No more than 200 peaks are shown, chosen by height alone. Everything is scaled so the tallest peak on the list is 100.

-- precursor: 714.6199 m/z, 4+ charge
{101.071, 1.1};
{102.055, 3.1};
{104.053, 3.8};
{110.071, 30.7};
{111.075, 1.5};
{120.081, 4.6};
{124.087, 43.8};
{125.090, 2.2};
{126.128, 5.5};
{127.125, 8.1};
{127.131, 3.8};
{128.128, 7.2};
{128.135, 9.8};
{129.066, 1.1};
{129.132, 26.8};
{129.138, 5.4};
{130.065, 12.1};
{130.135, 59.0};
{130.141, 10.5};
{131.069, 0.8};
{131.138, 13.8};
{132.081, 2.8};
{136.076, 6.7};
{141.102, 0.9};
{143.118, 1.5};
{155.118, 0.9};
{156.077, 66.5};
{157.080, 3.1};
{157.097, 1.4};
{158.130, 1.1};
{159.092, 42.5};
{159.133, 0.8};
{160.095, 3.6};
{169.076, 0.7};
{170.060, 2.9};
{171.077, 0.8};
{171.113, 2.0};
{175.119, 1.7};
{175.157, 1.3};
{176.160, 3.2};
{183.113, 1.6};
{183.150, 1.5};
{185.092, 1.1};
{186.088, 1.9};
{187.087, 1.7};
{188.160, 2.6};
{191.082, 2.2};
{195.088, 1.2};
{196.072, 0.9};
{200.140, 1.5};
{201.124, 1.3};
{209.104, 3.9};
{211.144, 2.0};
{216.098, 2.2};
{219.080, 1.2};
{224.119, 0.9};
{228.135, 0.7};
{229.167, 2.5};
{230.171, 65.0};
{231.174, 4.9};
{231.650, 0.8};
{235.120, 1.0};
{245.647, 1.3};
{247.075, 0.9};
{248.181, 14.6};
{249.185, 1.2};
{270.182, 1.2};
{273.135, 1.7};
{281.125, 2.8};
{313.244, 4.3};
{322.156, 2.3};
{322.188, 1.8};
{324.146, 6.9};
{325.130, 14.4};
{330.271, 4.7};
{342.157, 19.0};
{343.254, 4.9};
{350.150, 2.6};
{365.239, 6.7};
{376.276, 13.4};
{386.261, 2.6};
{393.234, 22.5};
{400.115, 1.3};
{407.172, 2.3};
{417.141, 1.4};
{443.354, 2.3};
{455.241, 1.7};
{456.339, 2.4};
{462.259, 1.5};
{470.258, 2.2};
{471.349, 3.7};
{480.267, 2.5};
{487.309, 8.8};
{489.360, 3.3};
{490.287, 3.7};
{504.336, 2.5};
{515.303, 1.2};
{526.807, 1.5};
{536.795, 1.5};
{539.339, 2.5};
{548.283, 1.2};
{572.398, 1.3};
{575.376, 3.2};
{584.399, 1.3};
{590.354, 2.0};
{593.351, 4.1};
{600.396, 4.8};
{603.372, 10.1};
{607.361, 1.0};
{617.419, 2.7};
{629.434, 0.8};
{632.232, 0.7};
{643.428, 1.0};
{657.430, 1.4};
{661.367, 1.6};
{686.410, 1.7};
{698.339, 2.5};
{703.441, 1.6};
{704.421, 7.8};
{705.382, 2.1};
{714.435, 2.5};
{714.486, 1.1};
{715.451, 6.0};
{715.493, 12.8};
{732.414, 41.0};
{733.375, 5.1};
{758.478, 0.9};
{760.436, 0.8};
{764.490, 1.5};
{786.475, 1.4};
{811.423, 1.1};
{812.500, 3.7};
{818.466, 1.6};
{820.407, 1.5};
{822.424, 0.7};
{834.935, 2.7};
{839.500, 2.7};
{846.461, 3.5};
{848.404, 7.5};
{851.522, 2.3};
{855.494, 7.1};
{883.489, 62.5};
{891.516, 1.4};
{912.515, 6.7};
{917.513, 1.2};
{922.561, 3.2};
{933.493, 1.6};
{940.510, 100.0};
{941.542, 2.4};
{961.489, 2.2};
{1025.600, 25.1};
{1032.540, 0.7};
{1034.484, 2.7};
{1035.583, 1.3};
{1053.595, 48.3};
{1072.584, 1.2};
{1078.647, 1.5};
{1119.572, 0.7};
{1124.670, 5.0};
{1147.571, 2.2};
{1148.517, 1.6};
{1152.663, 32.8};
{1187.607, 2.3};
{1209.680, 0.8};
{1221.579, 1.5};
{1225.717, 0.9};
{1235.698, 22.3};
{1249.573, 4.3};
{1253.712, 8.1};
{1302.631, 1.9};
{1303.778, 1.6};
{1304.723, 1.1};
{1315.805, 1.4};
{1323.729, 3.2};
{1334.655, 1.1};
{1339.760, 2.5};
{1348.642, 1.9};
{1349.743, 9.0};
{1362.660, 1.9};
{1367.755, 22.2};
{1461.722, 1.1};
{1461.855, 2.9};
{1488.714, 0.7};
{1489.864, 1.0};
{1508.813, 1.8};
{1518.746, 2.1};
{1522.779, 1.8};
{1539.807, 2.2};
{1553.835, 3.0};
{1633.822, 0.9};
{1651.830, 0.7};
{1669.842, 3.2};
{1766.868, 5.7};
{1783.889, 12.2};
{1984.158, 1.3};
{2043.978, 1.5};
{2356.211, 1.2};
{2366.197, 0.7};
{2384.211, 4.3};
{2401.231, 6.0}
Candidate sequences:
#1 [+229.1629]-YPIEHGIITNWDDMEK[+229.1629]IWH - 99%
Modified residues: a TMT 6/10/11-plex tag on the N-terminus and a TMT 6/10/11-plex tag on K16
Elemental formula: C127[13C]8H197N29[15N]2O35S
Calculated monoisotopic mass: 2854.4518 Da
Precursor mass error: -0.5 ppm
Measured neutral mass: 2854.450 Da
Residues whose order the peaks leave open: H5-I8
Annotated peaks: 102.055 = imm(E), 104.053 = imm(M), 110.071 = imm(H), 111.075 = imm(H) M+1, 126.128 = reporter ion, 127.125 = reporter ion, 127.131 = reporter ion, 128.128 = reporter ion, 128.135 = reporter ion, 129.132 = reporter ion, 129.138 = reporter ion, 130.135 = reporter ion, 130.141 = reporter ion, 131.138 = reporter ion, 136.076 = imm(Y), 143.118 = internal GI-CO, 156.077 = y1, 157.080 = y1 M+1, 159.092 = imm(W), 160.095 = imm(W) M+1, 171.113 = internal GI, 183.150 = internal PI-CO, 195.088 = internal HG, 211.144 = internal PI, 216.098 = internal TN, 219.080 = internal DM-CO, 230.171 = whole tag, 231.174 = whole tag M+1, 247.075 = internal DM, 324.146 = y2-H2O, 342.157 = y2, 365.239 = a1, 393.234 = b1, 417.141 = internal WDD, 443.354 = internal K[+229.1629]I-CO, 455.241 = y3, 471.349 = internal K[+229.1629]I, 487.309 = internal EK[+229.1629], 490.287 = b2, 536.795 = y6 2+, 575.376 = a3, 600.396 = internal EK[+229.1629]I, 603.372 = b3, 657.430 = internal K[+229.1629]IW, 704.421 = a4, 732.414 = b4, 733.375 = internal DMEK[+229.1629], 786.475 = internal EK[+229.1629]IW, 812.500 = y4, 834.935 = b12 2+, 941.542 = y5, 1072.584 = y6, 1124.670 = a8, 1152.663 = b8, 1187.607 = y7, 1225.717 = a9, 1235.698 = b9-H2O, 1253.712 = b9, 1302.631 = y8, 1339.760 = a10, 1349.743 = b10-H2O, 1367.755 = b10, 1488.714 = y9, 1553.835 = b11, 1651.830 = b12-NH3, 1766.868 = b13-NH3, 1783.889 = b13, 2043.978 = b15, 2366.197 = y17, 2384.211 = b16-NH3, 2401.231 = b16

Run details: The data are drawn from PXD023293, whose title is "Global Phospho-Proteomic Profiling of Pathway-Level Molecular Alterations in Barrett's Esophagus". Source species: Homo sapiens. Recorded for this sample: material: esophageal biopsy; multiplexed: Barrett's esophagus, paired adjacent normal and non-Barrett's control biopsies. The proteins underwent trypsin digestion. Mass spectrometer: Q Exactive HF-X. The software merged each recognised isotope cluster into one peak at charge 1.